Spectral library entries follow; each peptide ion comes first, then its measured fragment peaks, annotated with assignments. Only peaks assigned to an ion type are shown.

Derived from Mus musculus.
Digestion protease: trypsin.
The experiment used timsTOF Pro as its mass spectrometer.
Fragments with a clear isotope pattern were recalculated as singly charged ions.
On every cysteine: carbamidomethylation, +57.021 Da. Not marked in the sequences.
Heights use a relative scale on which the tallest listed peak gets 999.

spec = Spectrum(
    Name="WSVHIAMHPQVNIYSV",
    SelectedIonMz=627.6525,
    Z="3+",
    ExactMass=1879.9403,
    peaks=[(439.231, 36, "internal PQVN"), (481.737, 24, "b8²⁺"), (510.244, 24, "b4"), (594.293, 51, "b10²⁺"), (621.652, 82, "prec-H2O³⁺"), (825.419, 32, "b7"), (847.933, 38, "y15²⁺"), (1382.656, 39, "b12-H2O"), (1400.686, 952, "b12"), (1485.772, 246, "a13"), (1495.748, 22, "b13-H2O"), (1513.768, 999, "b13"), (1676.829, 184, "b14"), (1735.880, 32, "a15"), (1745.853, 166, "b15-H2O"), (1763.874, 118, "b15")]
)
ID confidence: 95%

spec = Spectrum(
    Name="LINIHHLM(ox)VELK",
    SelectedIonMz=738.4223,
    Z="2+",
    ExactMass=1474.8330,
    peaks=[(260.198, 20, "y2"), (341.217, 57, "b3"), (371.225, 11, "y3-H2O"), (388.210, 11, "internal IHH"), (488.309, 17, "y4"), (494.769, 19, "b8²⁺"), (571.340, 33, "y5-CH4SO"), (591.360, 31, "b5"), (618.320, 15, "y5-NH3"), (656.369, 11, "b11-H2O²⁺"), (665.372, 17, "b11²⁺"), (700.427, 13, "a6"), (728.418, 38, "b6"), (748.427, 11, "y6"), (821.487, 36, "y7-CH4SO"), (885.488, 93, "y7"), (958.544, 64, "y8-CH4SO"), (1022.543, 82, "y8"), (1059.614, 17, "a9"), (1087.602, 18, "b9"), (1135.627, 28, "y9"), (1152.648, 14, "b10-CH4SO"), (1185.670, 53, "y10-CH4SO"), (1216.648, 70, "b10"), (1249.678, 107, "y10"), (1362.749, 49, "y11"), (1475.834, 999, "prec")]
)
ID confidence: 99%

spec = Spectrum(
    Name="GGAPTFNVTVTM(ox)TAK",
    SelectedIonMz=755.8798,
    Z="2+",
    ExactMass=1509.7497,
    peaks=[(384.185, 15, "b5"), (460.219, 44, "internal PTFN"), (503.260, 35, "a6"), (513.246, 14, "b6-H2O"), (531.256, 76, "b6"), (559.284, 57, "internal PTFNV"), (567.278, 92, "y5"), (628.273, 43, "b7-NH3"), (666.346, 53, "y6"), (703.398, 49, "y7-CH4SO"), (727.342, 66, "b8-NH3"), (744.366, 69, "b8"), (749.381, 22, "y7-H2O"), (767.394, 329, "y7"), (802.462, 36, "y8-CH4SO"), (866.463, 123, "y8"), (944.483, 24, "b10"), (980.504, 188, "y9"), (1063.573, 15, "y10-CH4SO"), (1127.577, 38, "y10"), (1228.618, 16, "y11"), (1229.617, 38, "b13-CH4SO"), (1261.672, 51, "y12-CH4SO"), (1307.654, 111, "y12-H2O"), (1325.673, 999, "y12"), (1396.708, 150, "y13"), (1435.718, 17, "y14-H2O"), (1510.749, 379, "prec")]
)
ID confidence: 99%

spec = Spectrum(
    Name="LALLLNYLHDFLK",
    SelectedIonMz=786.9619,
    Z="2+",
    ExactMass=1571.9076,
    peaks=[(227.174, 15, "internal LL"), (298.211, 258, "b3"), (340.259, 27, "internal LLL"), (383.301, 115, "a4"), (407.262, 68, "y3"), (411.295, 230, "b4"), (496.382, 46, "a5"), (513.242, 35, "internal LHDF"), (522.290, 110, "y4"), (524.381, 49, "b5"), (529.241, 21, "internal YLHD"), (575.318, 27, "b10-NH3²⁺"), (641.340, 35, "y5-H2O"), (659.349, 334, "y5"), (772.434, 244, "y6"), (801.486, 23, "b7"), (935.497, 230, "y7"), (1032.515, 23, "y8-NH3"), (1049.539, 538, "y8"), (1162.622, 409, "y9"), (1275.708, 288, "y10"), (1313.727, 24, "b11"), (1371.770, 43, "y11-NH3"), (1388.791, 331, "y11"), (1442.804, 66, "y12-NH3"), (1459.827, 137, "y12"), (1572.910, 999, "prec")]
)
ID confidence: 99%